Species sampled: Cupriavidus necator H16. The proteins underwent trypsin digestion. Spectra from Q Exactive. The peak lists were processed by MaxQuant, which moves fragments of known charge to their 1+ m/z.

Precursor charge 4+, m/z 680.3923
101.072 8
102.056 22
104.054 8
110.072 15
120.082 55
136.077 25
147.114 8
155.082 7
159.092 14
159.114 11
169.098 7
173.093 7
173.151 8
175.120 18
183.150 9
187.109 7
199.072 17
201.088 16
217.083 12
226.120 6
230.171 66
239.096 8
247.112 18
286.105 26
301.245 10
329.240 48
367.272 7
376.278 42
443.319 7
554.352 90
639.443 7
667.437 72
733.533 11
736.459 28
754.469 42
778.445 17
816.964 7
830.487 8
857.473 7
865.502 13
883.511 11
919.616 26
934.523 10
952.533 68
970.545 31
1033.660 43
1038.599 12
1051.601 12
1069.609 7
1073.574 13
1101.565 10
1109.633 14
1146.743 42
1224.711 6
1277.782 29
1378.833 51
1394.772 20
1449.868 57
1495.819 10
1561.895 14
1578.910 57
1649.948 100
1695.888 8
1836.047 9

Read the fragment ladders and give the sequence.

From precursor m/z 680.3923 and charge 4+, the neutral mass comes to 2717.540 Da.

Series: y; read from: C-terminus; start: water plus a proton (19.018):
y1 376.278: +357.260 = K(+229.16)
y2 733.533: +357.255 = K(+229.16)
y3 919.616: +186.083 = W
y4 1033.660: +114.044 = N
y5 1146.743: +113.083 = L/I
y6 1277.782: +131.039 = M
y7 1378.833: +101.051 = T
y8 1449.868: +71.035 = A
y9 1578.910: +129.042 = E
y10 1649.948: +71.038 = A
y? 1836.047: +186.099 = tentatively W, or S + V, order unknown
Step from the last y ion to MH+: 882.50 = a gap, not read here

Start at 1.007 (a proton) and follow the b series from the N-terminus:
b1 329.240: +328.233 = V with the terminal +229.16
b3 554.352: +225.112 = tentatively P + Q, order unknown
b4 667.437: +113.085 = L/I
b5 754.469: +87.032 = S
b6 883.511: +129.042 = E
b7 970.545: +87.034 = S
b8 1069.609: +99.064 = V

What the steps support is [TMT6plex]-V<gap 225.112>LSESVAEATMLNWK[TMT6plex]K[TMT6plex]; they leave the rest open. Leu and Ile weigh the same, so both are written L.

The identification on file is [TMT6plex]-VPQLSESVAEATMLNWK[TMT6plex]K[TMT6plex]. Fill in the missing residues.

225.112 Da is PQ, whose residues add up to 225.111.
Peptide mass: 2717.539 Da (calculated).

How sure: 99%
Peak assignments:
y1: 376.278
y2: 733.533
y2²⁺: 367.272
y3: 919.616
y4: 1033.660
y5: 1146.743
y6: 1277.782
y7: 1378.833
y8: 1449.868
y9: 1578.910
y10: 1649.948
y12: 1836.047
b1: 329.240
b3: 554.352
b4: 667.437
b5: 754.469
b6: 883.511
b7: 970.545
b8: 1069.609
y9-NH3: 1561.895
y10-NH3²⁺: 816.964
b5-H2O: 736.459
b6-H2O: 865.502
b7-H2O: 952.533
b8-H2O: 1051.601
a1: 301.245
a4: 639.443
internal AT-H2O: 155.082
internal SV-CO: 159.114
internal SV-H2O: 169.098
internal AT: 173.093
internal SV: 187.109
internal SE-H2O: 199.072
internal AE: 201.088
internal SE: 217.083
internal PQ: 226.120
imm. Q: 101.072
imm. E: 102.056
imm. M: 104.054
imm. W: 159.092
tag ion: 230.171